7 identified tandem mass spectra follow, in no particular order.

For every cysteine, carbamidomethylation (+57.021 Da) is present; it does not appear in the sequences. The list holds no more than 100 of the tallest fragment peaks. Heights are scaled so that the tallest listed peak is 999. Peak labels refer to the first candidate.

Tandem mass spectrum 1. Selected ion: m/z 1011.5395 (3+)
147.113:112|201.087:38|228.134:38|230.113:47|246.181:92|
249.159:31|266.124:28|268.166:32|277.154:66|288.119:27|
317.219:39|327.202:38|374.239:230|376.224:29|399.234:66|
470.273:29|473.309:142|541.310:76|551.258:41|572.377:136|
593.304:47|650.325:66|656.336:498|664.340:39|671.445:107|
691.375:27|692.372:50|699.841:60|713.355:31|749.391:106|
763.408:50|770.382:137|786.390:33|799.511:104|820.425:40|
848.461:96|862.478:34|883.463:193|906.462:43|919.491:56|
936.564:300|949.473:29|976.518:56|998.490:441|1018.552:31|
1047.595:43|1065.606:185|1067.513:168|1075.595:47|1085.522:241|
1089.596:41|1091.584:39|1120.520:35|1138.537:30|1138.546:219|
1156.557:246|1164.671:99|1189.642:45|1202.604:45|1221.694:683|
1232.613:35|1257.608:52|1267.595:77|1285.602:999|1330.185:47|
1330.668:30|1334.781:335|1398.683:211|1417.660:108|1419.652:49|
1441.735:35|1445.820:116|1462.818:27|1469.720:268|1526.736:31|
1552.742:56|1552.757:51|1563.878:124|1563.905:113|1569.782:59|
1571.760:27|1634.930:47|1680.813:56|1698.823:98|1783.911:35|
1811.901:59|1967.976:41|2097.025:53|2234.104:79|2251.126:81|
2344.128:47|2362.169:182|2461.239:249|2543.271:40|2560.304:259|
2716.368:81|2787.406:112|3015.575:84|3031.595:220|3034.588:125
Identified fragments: y1+ +K (147.113), y2+ +V (246.181), y3+ +A (317.219), y4+ +G (374.239), y5+ +V (473.309), y6+ +V (572.377), y7+ +V (671.445), y8+ +Q (799.511), y9+ +H (936.564), y10+ +E (1065.606), y11+ +V (1164.671), y12+ +G (1221.694), y13+ +L (1334.781), y15+ +TQ (1563.878), y16+ +A (1634.930), b3+ +RLE (399.234), b4+ +A (470.273), b5+ +A (541.310), b6+ +D (656.336), b7+ +G (713.355), b8+ +G (770.382), b9+ +L (883.463), b10+ +D (998.490), b11+ +S (1085.522), b12+ +A (1156.557), b13+ +E (1285.602), b14+ +L (1398.683), b14++ (699.841), b15+ +A (1469.720), b17+ +TQ (1698.823), b18+ +L (1811.901), b18++ (906.462), b21+ +GVE (2097.025), b22+ +H (2234.104), b23+ +Q (2362.169), b24+ +V (2461.239), b25+ +V (2560.304), b26++ +V (1330.185), b27+ +G (2716.368), b28+ +A (2787.406), y10-H2O+ (1047.595), y14-NH3+ (1445.820), b11-H2O+ (1067.513), b12-H2O+ (1138.546), b13-H2O+ (1267.595), b16-H2O+ (1552.757), b17-H2O+ (1680.813), b23-H2O+ (2344.128), b25-NH3+ (2543.271), a13+ (1257.608), a15+ (1441.735), a18+ (1783.911), int. EA (201.087), int. QV (228.134), int. TQ (230.113), int. HQ (266.124), int. SAE (288.119), int. QVV (327.202)
Candidate: RLEAADGGLDSAELATQLGVEHQVVVGAVK, probability 99%

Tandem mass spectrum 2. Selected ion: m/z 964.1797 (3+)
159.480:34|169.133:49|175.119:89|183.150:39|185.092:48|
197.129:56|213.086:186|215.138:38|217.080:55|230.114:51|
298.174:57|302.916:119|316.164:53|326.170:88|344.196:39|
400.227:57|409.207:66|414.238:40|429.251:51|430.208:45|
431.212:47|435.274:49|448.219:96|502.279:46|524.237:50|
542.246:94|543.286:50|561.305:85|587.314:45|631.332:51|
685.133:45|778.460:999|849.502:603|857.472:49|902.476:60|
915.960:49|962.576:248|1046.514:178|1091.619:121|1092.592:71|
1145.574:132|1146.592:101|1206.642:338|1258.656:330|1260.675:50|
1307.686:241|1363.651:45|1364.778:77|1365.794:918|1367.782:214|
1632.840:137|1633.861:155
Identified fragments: y1+ +R (175.119), y3+ +FL (435.274), y6+ +PVF (778.460), y7+ +A (849.502), y8+ +L (962.576), y9+ +E (1091.619), y10+ +D (1206.642), y11+ +T (1307.686), y14+ +PDL (1632.840), b10+ (1046.514), b11+ +V (1145.574), b12+ +L (1258.656), b22-NH3++ (1146.592), int. PV-CO (169.133), int. DP-CO (185.092), int. PV (197.129), int. DP (213.086), int. LT (215.138), int. SE (217.080), int. PAF (316.164), int. LPD (326.170), int. PVF (344.196), int. PDLTD (542.246)
Candidate: KDPAFLSSEAVLPDLTDELAPVFFLR, probability 90%

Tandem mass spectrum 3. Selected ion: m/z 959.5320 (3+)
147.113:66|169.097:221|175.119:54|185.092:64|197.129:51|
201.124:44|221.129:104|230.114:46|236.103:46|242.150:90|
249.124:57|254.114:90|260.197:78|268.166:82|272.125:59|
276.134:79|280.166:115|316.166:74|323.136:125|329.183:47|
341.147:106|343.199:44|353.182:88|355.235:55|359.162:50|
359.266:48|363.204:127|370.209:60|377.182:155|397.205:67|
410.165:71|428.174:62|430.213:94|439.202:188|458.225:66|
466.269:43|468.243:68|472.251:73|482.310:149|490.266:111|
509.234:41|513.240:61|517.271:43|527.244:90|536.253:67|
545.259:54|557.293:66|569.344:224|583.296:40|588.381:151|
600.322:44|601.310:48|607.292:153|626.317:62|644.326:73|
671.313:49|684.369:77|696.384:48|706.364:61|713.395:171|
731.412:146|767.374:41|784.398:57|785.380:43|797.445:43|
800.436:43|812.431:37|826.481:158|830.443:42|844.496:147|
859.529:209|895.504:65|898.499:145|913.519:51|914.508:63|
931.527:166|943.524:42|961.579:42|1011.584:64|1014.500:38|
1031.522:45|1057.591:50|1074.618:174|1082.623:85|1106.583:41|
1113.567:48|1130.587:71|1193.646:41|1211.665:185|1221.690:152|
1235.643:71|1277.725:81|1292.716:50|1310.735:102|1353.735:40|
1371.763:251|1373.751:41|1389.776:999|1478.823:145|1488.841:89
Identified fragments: y1+ +K (147.113), y2+ +I (260.197), y3+ +V (359.266), y5+ +TQ (588.381), y8+ +GTI (859.529), y10+ +NT (1074.618), y11+ +F (1221.690), y12+ +A (1292.716), y13+ +P (1389.776), y14+ +V (1488.841), b2+ +TF (249.124), b3+ +Q (377.182), b4+ +L (490.266), b6+ +QL (731.412), b7+ +L (844.496), b8+ +S (931.527), y10-NH3+ (1057.591), y13-H2O+ (1371.763), b4-H2O+ (472.251), b5-H2O+ (600.322), b6-H2O+ (713.395), b7-H2O+ (826.481), b8-H2O+ (913.519), b8-NH3+ (914.508), a2+ (221.129), int. PA (169.097), int. SP (185.092), int. VP (197.129), int. LS (201.124), int. TQ (230.114), int. QL (242.150), int. SPS-H2O (254.114), int. VPA (268.166), int. SPS (272.125), int. FQ (276.134), int. PAF (316.166), int. TQV (329.183), int. ITQ (343.199), int. LQL (355.235), int. QLQ (370.209), int. PAFN (430.213), int. PSSSV (458.225), int. PSSSVV (557.293)
Candidate: TFQLQLLSPSSSVVPAFNTGTITQVIK, probability 99%

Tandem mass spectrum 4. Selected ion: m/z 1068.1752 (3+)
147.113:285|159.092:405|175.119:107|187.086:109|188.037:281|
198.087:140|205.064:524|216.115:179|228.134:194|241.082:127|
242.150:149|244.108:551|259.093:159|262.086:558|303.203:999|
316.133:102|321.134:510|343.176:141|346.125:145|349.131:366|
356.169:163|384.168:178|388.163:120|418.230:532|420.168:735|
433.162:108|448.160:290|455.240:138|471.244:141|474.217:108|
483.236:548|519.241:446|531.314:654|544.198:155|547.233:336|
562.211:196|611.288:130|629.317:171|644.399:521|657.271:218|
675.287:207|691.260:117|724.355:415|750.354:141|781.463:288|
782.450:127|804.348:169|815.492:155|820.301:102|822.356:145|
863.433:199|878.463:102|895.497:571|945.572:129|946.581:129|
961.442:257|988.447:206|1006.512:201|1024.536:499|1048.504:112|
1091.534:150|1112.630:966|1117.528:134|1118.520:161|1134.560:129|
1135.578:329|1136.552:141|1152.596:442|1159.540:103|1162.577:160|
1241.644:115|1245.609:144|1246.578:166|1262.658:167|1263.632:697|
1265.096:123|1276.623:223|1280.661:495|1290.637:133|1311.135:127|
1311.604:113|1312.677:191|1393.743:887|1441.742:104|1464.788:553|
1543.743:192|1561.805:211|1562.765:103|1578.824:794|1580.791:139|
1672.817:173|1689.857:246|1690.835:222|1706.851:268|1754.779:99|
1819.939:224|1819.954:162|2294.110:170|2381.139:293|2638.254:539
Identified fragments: y1+ +K (147.113), y3+ +GV (303.203), y4+ +D (418.230), y5+ +I (531.314), y6+ +I (644.399), y7+ +H (781.463), y8+ +N (895.497), y9+ +E (1024.536), y10+ +Q (1152.596), y11+ +Q (1280.661), y12+ +L (1393.743), y13+ +A (1464.788), y14+ +N (1578.824), y16+ +LQ (1819.954), y20+ (2294.110), y21+ +S (2381.139), b2+ +GM[Oxidation] (205.064), b3+ +G (262.086), b4+ +W (448.160), b5+ +V (547.233), b6+ +Q (675.287), b7+ +F (822.356), y8-NH3+ (878.463), y10-NH3+ (1135.578), y11-H2O+ (1262.658), y11-NH3+ (1263.632), y14-NH3+ (1561.805), y15-NH3+ (1689.857), y23-H2O+ (2638.254), b3-CH4SO+ (198.087), b4-CH4SO+ (384.168), b5-CH4SO+ (483.236), b6-H2O+ (657.271), b7-H2O+ (804.348), a4+ (420.168), a5+ (519.241), int. GW-CO (216.115), int. VQ (228.134), int. EE-H2O (241.082), int. LQ (242.150), int. GW (244.108), int. EE (259.093), int. GWV (343.176), int. SEE (346.125), imm(W) (159.092)
Candidate: GM[Oxidation]GWVQFSSEEELQNALQQENHIIDGVK, probability 99%

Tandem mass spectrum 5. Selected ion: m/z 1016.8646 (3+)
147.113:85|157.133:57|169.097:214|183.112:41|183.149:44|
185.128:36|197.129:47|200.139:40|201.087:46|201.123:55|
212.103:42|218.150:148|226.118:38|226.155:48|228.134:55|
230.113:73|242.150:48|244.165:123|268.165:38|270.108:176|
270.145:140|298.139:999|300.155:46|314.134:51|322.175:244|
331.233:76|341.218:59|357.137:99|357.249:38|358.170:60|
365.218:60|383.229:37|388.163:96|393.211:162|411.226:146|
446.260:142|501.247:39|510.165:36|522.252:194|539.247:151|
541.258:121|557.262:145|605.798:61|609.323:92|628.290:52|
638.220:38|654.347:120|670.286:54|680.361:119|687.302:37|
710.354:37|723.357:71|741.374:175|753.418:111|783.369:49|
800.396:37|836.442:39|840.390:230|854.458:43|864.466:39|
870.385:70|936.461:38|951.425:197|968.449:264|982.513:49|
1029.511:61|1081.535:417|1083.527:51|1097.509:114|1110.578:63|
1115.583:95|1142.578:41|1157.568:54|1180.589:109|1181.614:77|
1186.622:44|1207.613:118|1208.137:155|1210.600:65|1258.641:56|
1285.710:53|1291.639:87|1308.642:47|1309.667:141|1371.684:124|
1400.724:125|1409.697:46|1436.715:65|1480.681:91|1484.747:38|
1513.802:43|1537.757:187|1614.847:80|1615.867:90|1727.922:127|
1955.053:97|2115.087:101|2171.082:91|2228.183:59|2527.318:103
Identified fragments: y1+ +K (147.113), y2+ +P (244.165), y3+ +L (357.249), y9+ (1115.583), y10+ +A (1186.622), y11+ +V (1285.710), y12+ +D (1400.724), y13+ +L (1513.802), y14+ +T (1614.847), y15+ +I (1727.922), y15++ (864.466), y17+ +NL (1955.053), y18+ +C (2115.087), y19+ +L (2228.183), y21++ +GE (1207.613), y22+ +I (2527.318), b3+ +[Gln->pyro-Glu]-QLP (322.175), b4+ +A (393.211), b5+ +E (522.252), y2-H2O+ (226.155), a2+ (197.129), a4+ (365.218)
Candidate: [Gln->pyro-Glu]-QLPAEIGELCNLITLDVAHNQLEHLPK, probability 99%

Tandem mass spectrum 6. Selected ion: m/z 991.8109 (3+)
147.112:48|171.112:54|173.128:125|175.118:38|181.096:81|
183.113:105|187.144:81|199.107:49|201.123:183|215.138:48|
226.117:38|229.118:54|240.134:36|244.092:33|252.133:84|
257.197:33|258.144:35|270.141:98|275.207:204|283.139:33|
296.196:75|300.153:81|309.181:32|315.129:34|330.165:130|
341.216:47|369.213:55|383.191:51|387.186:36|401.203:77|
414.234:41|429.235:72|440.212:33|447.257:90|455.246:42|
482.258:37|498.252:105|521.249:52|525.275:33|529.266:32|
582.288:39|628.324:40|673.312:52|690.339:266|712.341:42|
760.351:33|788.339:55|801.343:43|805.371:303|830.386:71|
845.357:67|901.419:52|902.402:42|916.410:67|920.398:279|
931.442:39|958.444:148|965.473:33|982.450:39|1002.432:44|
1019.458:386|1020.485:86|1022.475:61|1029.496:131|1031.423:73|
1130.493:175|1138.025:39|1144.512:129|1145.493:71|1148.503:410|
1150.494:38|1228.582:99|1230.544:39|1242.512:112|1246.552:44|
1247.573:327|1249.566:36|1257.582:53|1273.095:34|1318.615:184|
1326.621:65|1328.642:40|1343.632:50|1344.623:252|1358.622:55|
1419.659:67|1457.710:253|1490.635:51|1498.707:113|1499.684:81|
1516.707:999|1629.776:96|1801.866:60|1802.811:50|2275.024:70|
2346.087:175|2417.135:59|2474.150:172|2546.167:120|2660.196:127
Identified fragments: y1+ +K (147.112), y2+ +K (275.207), y4+ +GD (447.257), y6+ +NE (690.339), y7+ +D (805.371), y8+ +D (920.398), y9+ +V (1019.458), y10+ +E (1148.503), y11+ +V (1247.573), y12+ +A (1318.615), y13+ +T (1419.659), y14+ +P (1516.707), y15+ +I (1629.776), y17+ +GD (1801.866), y17++ (901.419), y18++ +K (965.473), y21+ +SEE (2275.024), y21++ (1138.025), y22+ +A (2346.087), y23+ +A (2417.135), y24+ +G (2474.150), y25++ +A (1273.095), y26+ +D (2660.196), b2+ +VT (201.123), b4+ +LD (429.235), b7+ +AGA (628.324), b14+ (1344.623), b15+ +I (1457.710), y2-H2O+ (257.197), y6-NH3+ (673.312), y7-NH3+ (788.339), y9-NH3+ (1002.432), y10-H2O+ (1130.493), y11-NH3+ (1230.544), y14-H2O+ (1498.707), y14-NH3+ (1499.684), y24-H2O++ (1228.582), b2-H2O+ (183.113), b3-H2O+ (296.196), b5-H2O+ (482.258), b14-H2O+ (1326.621), a2+ (173.128), int. AV (171.112), int. PT-H2O (181.096), int. TL-CO (187.144), int. PT (199.107), int. TL (215.138), int. LD (229.118), int. EK-H2O (240.134), int. NE (244.092), int. EK (258.144), int. LDA (300.153), int. DAGA (315.129), int. TLD (330.165), int. PTAV (369.213), int. GDIP (383.191), int. EEK (387.186), int. TLDA (401.203), int. KGDI (414.234), int. PTAVE (498.252)
Candidate: VTLDAGAASEEKGDIPTAVEVDDNEGDKK, probability 99%

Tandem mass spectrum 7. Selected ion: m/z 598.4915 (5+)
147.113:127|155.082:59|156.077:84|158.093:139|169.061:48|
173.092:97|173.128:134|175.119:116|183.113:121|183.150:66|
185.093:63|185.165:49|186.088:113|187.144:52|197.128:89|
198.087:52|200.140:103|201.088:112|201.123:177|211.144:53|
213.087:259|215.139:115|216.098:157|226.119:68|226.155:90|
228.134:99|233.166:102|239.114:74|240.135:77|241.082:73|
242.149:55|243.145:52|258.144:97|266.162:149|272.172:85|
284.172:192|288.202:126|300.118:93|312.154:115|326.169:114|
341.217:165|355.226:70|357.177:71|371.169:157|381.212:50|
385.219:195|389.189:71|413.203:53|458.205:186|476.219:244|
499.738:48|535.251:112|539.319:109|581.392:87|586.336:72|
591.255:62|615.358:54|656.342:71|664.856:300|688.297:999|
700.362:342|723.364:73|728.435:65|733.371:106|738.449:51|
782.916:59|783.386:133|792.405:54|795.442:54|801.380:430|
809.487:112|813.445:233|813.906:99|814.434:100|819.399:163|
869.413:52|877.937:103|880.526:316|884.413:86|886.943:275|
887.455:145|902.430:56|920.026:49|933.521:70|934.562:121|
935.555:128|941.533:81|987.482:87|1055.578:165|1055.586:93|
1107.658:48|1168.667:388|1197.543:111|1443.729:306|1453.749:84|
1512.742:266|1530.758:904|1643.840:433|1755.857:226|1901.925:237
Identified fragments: y1+ +K (147.113), y2+ +H (284.172), y3+ +T (385.219), y6+ +DSL (700.362), y7+ +L (813.445), y8+ +K (941.533), y9+ +N (1055.586), y10+ +L (1168.667), y11++ +C (664.856), y12+ +D (1443.729), y13+ +S (1530.758), y14+ +L (1643.840), y15++ +E (886.943), y16+ +E (1901.925), b2+ +KE (258.144), b3+ +M (389.189), b4+ +S (476.219), b6+ +PD (688.297), b7+ +L (801.380), b8+ +T (902.430), y2-H2O+ (266.162), y7-H2O+ (795.442), y11-NH3++ (656.342), y13-H2O+ (1512.742), y14-NH3++ (813.906), y15-NH3+ (1755.857), y15-H2O++ (877.937), b2-H2O+ (240.135), b3-H2O++ (186.088), b4-H2O+ (458.205), b8-H2O+ (884.413), b9-H2O++ (499.738), b10-H2O++ (535.251), int. AE-CO (173.092), int. LS-CO (173.128), int. LS-H2O (183.113), int. SP (185.093), int. LT-CO (187.144), int. LT-H2O (197.128), int. TN-H2O (198.087), int. LN-CO (200.140), int. AE (201.088), int. LS (201.123), int. PD (213.087), int. LT (215.139), int. TN (216.098), int. LN (228.134), int. TH (239.114), int. NK (243.145), int. SPD (300.118), int. PDL (326.169), int. SPDL (413.203)
Candidate: KEMSPDLTNAEELSDCLNKLDSLTHK, probability 99%

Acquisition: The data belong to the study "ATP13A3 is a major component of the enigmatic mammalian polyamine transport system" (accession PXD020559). Sample origin: Cricetulus griseus. The study asks why mutant Chinese hamster ovary cells (CHO-MG) take up less polyamine and resist the polyamine synthesis inhibitor MGBG. Label-free membrane proteomics compared four biological replicates each of wild-type CHO and CHO-MG cells, alongside genome sequencing and knockdown or complementation of ATP13A3. Protease: trypsin. These spectra were measured on Q Exactive HF. Fragments with a clear isotope pattern were recalculated as singly charged ions.